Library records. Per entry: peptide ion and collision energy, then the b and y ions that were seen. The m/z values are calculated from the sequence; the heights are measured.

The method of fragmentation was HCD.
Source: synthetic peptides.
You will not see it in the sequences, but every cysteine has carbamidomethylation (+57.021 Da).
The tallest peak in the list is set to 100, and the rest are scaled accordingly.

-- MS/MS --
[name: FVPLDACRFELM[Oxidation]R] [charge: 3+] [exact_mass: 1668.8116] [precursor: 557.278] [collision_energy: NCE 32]
peak,Peak m/z,abundance,Ion
1,175.119,4,y1
2,247.144,11,b2
3,322.154,1,y2
4,435.238,2,y3
5,514.244,2,y7++
6,549.763,17,y8++
7,607.276,47,y9++
8,663.818,39,y10++
9,711.349,1,y5
10,712.345,100,y11++

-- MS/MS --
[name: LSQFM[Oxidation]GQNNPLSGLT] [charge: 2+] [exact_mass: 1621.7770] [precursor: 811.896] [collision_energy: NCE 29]
peak,Peak m/z,abundance,Ion
1,120.066,9,y1
2,201.123,6,b2
3,233.150,17,y2
4,290.171,4,y3
5,329.182,13,b3
6,377.203,13,y4
7,476.250,13,b4
8,587.340,40,y6
9,623.286,23,b5
10,680.307,6,b6
11,701.383,3,y7
12,808.366,15,b7
13,922.409,14,b8
14,1000.506,4,y10
15,1036.452,100,b9
16,1133.504,4,b10
17,1147.541,2,y11
18,1246.589,9,b11
19,1333.620,3,b12
20,1390.642,10,b13

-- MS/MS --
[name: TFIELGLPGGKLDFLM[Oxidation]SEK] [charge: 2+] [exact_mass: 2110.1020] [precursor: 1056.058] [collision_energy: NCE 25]
peak,Peak m/z,abundance,Ion
1,147.113,1,y1
2,249.123,10,b2
3,276.155,1,y2
4,362.207,6,b3
5,363.187,3,y3
6,491.250,15,b4
7,510.223,4,y4
8,604.334,6,b5
9,620.816,1,y11++
10,623.307,2,y5
11,661.356,31,b6
12,669.342,8,y12++
13,725.884,3,y13++
14,754.395,6,y14++
15,770.375,8,y6
16,774.440,20,b7
17,810.937,10,y15++
18,875.458,7,y16++
19,885.402,3,y7
20,928.514,1,b9
21,932.000,8,y17++
22,983.006,1,b18++
23,998.486,3,y8
24,1005.534,1,y18++
25,1126.581,1,y9
26,1183.603,3,y10
27,1226.714,1,b12
28,1240.624,4,y11
29,1337.677,100,y12
30,1341.741,6,b13
31,1450.761,6,y13
32,1488.810,1,b14
33,1507.782,17,y14
34,1601.894,1,b15
35,1620.867,4,y15
36,1748.929,1,b16
37,1749.909,4,y16

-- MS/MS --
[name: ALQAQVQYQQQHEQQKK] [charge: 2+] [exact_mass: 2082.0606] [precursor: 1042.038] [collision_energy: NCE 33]
peak,Peak m/z,abundance,Ion
1,185.128,30,b2
2,275.208,23,y2
3,313.187,100,b3
4,384.224,63,b4
5,403.266,15,y3
6,512.283,50,b5
7,531.325,30,y4
8,611.351,50,b6
9,660.367,21,y5
10,736.866,9,y11++
11,739.410,12,b7
12,786.400,16,y12++
13,797.426,51,y6
14,850.429,35,y13++
15,885.948,60,y14++
16,902.473,10,b8
17,904.937,10,b15++
18,925.485,17,y7
19,949.977,17,y15++
20,1006.519,8,y16++
21,1053.544,33,y8
22,1181.602,39,y9
23,1344.666,95,y10
24,1472.724,70,y11
25,1552.750,11,b13
26,1571.792,53,y12
27,1680.809,13,b14
28,1699.851,14,y13
29,1770.888,27,y14

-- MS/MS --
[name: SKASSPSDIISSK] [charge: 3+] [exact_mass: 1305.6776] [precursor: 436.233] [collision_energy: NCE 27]
peak,Peak m/z,abundance,Ion
1,147.113,35,y1
2,216.134,17,b2
3,234.145,20,y2
4,274.176,9,y5++
5,279.648,9,b6++
6,321.177,76,y3
7,374.203,10,b4
8,380.677,11,b8++
9,423.732,30,y8++
10,434.261,100,y4
11,461.235,61,b5
12,547.345,30,y5
13,662.372,61,y6
14,749.404,33,y7
15,760.347,58,b8
16,873.431,15,b9